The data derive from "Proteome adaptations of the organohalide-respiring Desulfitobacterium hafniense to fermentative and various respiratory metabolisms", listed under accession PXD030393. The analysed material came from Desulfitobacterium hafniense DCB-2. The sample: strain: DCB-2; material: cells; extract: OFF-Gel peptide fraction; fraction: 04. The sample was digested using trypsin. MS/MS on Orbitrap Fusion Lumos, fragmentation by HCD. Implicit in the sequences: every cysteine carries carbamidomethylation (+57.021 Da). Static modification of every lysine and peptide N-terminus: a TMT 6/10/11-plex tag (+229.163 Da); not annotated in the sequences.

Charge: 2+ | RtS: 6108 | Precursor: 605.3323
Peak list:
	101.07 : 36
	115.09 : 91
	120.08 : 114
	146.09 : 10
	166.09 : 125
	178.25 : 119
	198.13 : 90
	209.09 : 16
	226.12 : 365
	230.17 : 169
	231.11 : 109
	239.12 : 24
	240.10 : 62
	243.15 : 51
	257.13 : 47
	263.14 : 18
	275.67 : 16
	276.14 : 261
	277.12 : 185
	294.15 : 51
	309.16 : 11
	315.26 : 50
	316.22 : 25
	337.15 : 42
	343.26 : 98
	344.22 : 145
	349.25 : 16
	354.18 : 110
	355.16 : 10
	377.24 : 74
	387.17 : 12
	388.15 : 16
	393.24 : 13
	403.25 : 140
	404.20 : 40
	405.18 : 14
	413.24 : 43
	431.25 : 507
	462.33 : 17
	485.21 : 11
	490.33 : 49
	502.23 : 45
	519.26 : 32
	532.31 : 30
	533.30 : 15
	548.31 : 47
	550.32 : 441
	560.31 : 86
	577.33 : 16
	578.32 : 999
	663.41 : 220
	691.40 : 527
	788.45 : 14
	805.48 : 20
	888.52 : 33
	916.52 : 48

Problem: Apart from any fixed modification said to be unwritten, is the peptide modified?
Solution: No modification to report.

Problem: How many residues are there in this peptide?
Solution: Residues: 8.

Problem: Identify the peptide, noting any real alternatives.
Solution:
1) NSFIPQQF: 0.99

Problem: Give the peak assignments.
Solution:
m/z 101.07: imm Q
m/z 120.08: imm F
m/z 166.09: y1
m/z 198.13: internal-PQ-CO
m/z 226.12: internal-PQ
m/z 230.17: whole tag
m/z 257.13: internal-QQ
m/z 276.14: y2-H2O
m/z 277.12: y2-NH3
m/z 294.15: y2
m/z 316.22: a1
m/z 344.22: b1
m/z 354.18: internal-PQQ
m/z 403.25: a2
m/z 404.20: y3-H2O
m/z 405.18: y3-NH3
m/z 413.24: b2-H2O
m/z 431.25: b2
m/z 502.23: y4-NH3
m/z 519.26: y4
m/z 550.32: a3
m/z 560.31: b3-H2O
m/z 578.32: b3
m/z 663.41: a4
m/z 691.40: b4
m/z 788.45: b5
m/z 888.52: a6
m/z 916.52: b6

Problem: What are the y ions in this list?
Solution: y1, y2 and y4.

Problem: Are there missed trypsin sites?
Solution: Zero missed sites.

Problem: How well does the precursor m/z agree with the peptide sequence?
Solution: Theory gives m/z 605.3269; the error is then +8.9 ppm.